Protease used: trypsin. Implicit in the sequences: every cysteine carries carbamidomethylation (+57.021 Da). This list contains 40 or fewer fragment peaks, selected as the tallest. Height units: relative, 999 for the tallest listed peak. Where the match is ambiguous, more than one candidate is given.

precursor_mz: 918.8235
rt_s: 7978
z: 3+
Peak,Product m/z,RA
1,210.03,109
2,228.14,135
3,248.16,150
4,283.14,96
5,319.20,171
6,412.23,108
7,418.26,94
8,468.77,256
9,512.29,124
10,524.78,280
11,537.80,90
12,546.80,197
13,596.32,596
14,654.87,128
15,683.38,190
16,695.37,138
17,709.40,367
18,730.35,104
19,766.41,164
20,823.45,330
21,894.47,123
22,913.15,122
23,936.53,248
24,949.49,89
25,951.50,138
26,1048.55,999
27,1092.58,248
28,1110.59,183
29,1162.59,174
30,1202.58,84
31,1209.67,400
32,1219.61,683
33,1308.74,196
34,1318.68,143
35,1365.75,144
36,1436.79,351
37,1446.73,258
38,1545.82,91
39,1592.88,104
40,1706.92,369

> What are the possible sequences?
1) (pyro)-QRSGAIINLSSVVGAVGNPGQANYVATK 0.99

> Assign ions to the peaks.
int(IN) at 228.14, y2 at 248.16, int(PGQ) at 283.14, y3 at 319.20, b8(2+) at 412.23, y4 at 418.26, b9(2+) at 468.77, b10(2+) at 512.29, y10(2+) at 524.78, b11-H2O(2+) at 546.80, b6 at 596.32, b13(2+) at 654.87, b14(2+) at 683.38, y6 at 695.37, b7 at 709.40, y7 at 766.41, b8 at 823.45, y8 at 894.47, precursor-NH3(3+) at 913.15, b9 at 936.53, y9 at 951.50, y10 at 1048.55, b11-H2O at 1092.58, b11 at 1110.59, y11 at 1162.59, y12-NH3 at 1202.58, b12 at 1209.67, y12 at 1219.61, b13 at 1308.74, y13 at 1318.68, b14 at 1365.75, b15 at 1436.79, y15 at 1446.73, y16 at 1545.82, b17 at 1592.88, b18 at 1706.92

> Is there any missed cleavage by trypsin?
1, after R2.

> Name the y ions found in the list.
y2, y3, y4, y6, y7, y8, y9, y10, y11, y12, y13, y15 and y16.

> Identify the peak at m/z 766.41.
At m/z 766.41: y7, corresponding to the last 7 residues (ANYVATK), charge 1+.